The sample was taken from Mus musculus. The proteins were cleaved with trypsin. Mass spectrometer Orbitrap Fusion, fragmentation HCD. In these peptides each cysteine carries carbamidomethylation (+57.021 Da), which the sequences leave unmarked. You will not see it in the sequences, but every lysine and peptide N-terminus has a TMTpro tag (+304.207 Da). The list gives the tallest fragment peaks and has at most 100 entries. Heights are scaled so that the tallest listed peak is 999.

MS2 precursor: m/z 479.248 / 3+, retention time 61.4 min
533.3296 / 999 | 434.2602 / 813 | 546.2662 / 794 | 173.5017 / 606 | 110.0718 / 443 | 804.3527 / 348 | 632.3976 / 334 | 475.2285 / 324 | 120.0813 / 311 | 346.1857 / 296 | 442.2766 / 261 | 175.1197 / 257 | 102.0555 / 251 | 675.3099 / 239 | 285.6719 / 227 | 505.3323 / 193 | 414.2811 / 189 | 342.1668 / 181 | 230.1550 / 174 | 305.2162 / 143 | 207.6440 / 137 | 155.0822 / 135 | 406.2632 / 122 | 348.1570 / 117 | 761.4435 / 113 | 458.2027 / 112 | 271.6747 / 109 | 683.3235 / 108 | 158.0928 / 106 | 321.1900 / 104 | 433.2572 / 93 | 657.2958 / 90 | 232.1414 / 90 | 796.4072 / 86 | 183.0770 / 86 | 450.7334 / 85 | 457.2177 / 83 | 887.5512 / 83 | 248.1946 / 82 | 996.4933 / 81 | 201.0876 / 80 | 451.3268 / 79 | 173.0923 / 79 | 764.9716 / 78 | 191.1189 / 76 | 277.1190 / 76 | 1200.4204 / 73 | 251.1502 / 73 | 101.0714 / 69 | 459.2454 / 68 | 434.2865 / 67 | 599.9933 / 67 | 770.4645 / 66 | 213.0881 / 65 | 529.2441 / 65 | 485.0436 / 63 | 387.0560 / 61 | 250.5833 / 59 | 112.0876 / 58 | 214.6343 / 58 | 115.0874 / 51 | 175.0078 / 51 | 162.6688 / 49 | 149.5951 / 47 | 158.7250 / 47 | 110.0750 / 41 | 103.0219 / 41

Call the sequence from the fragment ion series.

The precursor at m/z 479.248 with charge 3+ has a neutral mass of 1434.722 Da.

y ions, from the C-terminus, starting at water plus a proton (19.018):
y1 175.1197: +156.1019 = R
y2 232.1414: +57.0217 = G
y3 346.1857: +114.0443 = N
y4 475.2285: +129.0428 = E
y5 546.2662: +71.0377 = A
y6 675.3099: +129.0437 = E
y7 804.3527: +129.0428 = E
Mass difference, last y ion to MH+: 631.38 = a stretch that the mass alone does not identify

b ions read from the N-terminal end; the starting point is a proton (1.007):
b1 434.2602: +433.2529 = E with the terminal +304.21
b2 533.3296: +99.0694 = V
b3 632.3976: +99.0680 = V
b4 761.4435: +129.0459 = E

The spectrum matches EVVEEAENGR, whose calculated mass is 1434.728 Da.

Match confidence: confident
Peak identities:
E immonium: 102.0555
R-NH3 immonium: 112.0876
y1-NH3: 158.0928
int EA-CO: 173.0923
y1: 175.1197
int EA-H2O: 183.0770
int EA: 201.0876
y2: 232.1414
cleaved tag: 305.2162
y3: 346.1857
a1: 406.2632
b1: 434.2602
y4-H2O: 457.2177
y4-NH3: 458.2027
y4: 475.2285
a2: 505.3323
y5-NH3: 529.2441
b2: 533.3296
y5: 546.2662
b3: 632.3976
y6-H2O: 657.2958
y6: 675.3099
b4: 761.4435
y7: 804.3527